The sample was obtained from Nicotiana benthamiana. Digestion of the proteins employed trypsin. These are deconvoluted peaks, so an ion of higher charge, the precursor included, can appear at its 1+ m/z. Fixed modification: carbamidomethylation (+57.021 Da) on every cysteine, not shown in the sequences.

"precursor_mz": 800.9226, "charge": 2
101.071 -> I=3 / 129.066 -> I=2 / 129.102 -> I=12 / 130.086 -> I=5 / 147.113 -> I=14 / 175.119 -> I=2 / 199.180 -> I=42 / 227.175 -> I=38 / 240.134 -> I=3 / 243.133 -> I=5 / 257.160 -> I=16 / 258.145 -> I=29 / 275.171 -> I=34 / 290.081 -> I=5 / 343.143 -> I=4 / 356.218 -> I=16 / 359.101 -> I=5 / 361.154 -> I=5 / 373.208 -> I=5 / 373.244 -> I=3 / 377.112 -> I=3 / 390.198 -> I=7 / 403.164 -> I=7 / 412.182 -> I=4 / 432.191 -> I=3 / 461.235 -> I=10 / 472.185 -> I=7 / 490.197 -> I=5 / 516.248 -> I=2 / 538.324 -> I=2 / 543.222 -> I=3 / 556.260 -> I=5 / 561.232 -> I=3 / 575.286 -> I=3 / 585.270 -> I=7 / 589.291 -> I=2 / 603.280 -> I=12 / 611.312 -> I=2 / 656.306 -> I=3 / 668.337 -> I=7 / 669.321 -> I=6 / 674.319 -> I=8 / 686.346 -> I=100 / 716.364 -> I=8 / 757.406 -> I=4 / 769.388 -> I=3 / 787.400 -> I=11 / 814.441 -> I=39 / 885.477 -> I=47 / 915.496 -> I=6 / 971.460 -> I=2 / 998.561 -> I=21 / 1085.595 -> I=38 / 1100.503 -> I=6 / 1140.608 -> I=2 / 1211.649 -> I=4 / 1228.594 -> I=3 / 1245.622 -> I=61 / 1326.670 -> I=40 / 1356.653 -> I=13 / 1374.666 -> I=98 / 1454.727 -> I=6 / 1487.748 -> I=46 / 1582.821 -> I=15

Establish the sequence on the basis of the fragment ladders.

Precursor m/z 800.9226, charge 2+, neutral mass 1599.831 Da.

y series, reading in from the C-terminus, initial value water plus a proton (19.018):
y1 147.113: +128.095 = K
y2 275.171: +128.058 = Q
y3 390.198: +115.027 = D
y4 461.235: +71.037 = A
y5 589.291: +128.056 = Q
y6 686.346: +97.055 = P
y7 814.441: +128.095 = K
y8 885.477: +71.036 = A
y9 998.561: +113.084 = L/I
y10 1085.595: +87.034 = S
y11 1245.622: +160.027 = C(+57.02)
y12 1374.666: +129.044 = E
y13 1487.748: +113.082 = L/I
Last y ion to MH+: 113.09 = L/I

From a start of one proton (1.007), the b ions read from the N-terminal end:
b2 227.175: +226.168 = maybe L/I + L/I
b3 356.218: +129.043 = E
b4 516.248: +160.030 = C(+57.02)
b5 603.280: +87.032 = S
b6 716.364: +113.084 = L/I
b7 787.400: +71.036 = A
b8 915.496: +128.096 = K
b10 1140.608: +225.112 = a gap, perhaps P + Q
b11 1211.649: +71.041 = A
b12 1326.670: +115.021 = D
b13 1454.727: +128.057 = Q
From the final b ion to the whole peptide (MH+ minus water): 128.10 = K

The peptide that matches is ILECSLAKPQADQK, with a calculated mass of 1599.829 Da. The mass differences alone cannot distinguish L from I.

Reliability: 0.99
Assignments:
- imm Q, 101.071
- y1-H2O, 129.102
- y1-NH3, 130.086
- y1, 147.113
- a2, 199.180
- b2, 227.175
- LE internal, 243.133
- y2-H2O, 257.160
- y2-NH3, 258.145
- y2, 275.171
- EC internal, 290.081
- CSL-H2O internal, 343.143
- b3, 356.218
- ECS-H2O internal, 359.101
- CSL internal, 361.154
- ECS internal, 377.112
- y3, 390.198
- LEC internal, 403.164
- PQAD internal, 412.182
- CSLA internal, 432.191
- y4, 461.235
- LECS internal, 490.197
- b4, 516.248
- a5, 575.286
- b5-H2O, 585.270
- y5, 589.291
- b5, 603.280
- y6-H2O, 668.337
- y6-NH3, 669.321
- y6, 686.346
- b6, 716.364
- b7-H2O, 769.388
- b7, 787.400
- y7, 814.441
- y8, 885.477
- b8, 915.496
- y9, 998.561
- y10, 1085.595
- b10, 1140.608
- b11, 1211.649
- y11-NH3, 1228.594
- y11, 1245.622
- b12, 1326.670
- y12-H2O, 1356.653
- y12, 1374.666
- b13, 1454.727
- y13, 1487.748